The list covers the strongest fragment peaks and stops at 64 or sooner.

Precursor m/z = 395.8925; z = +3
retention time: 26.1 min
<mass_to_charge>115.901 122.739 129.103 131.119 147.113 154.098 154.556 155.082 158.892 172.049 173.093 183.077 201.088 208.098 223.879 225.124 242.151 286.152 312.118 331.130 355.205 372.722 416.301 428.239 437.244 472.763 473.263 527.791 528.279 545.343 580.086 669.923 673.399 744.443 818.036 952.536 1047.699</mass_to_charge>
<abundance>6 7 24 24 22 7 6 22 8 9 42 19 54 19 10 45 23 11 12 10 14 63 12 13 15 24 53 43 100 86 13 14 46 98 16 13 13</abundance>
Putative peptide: LQAEAQERLK
Posterior probability: 0.80
Close rivals: LQAEAQQ(+0.98)LRK, probability 0.05
Observed mass: 1184.656 Da
Fragment assignments for the first candidate:
- 528.279: y9-NH3++
- 744.443: y6
- 545.343: y4
- 372.722: y6++
- 201.088: int AE
- 673.399: y5
- 225.124: b2-NH3
- 527.791: y9-H2O++
- 173.093: int AE-CO
- 472.763: y8++
- 129.103: y1-H2O
- 242.151: b2
- 147.113: y1
- 183.077: int AE-H2O
- 437.244: y7++
- 428.239: y7-H2O++
- 416.301: y3
- 286.152: int ER

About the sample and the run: The material is from Homo sapiens. The sample was digested using trypsin. MS/MS fragmentation: HCD.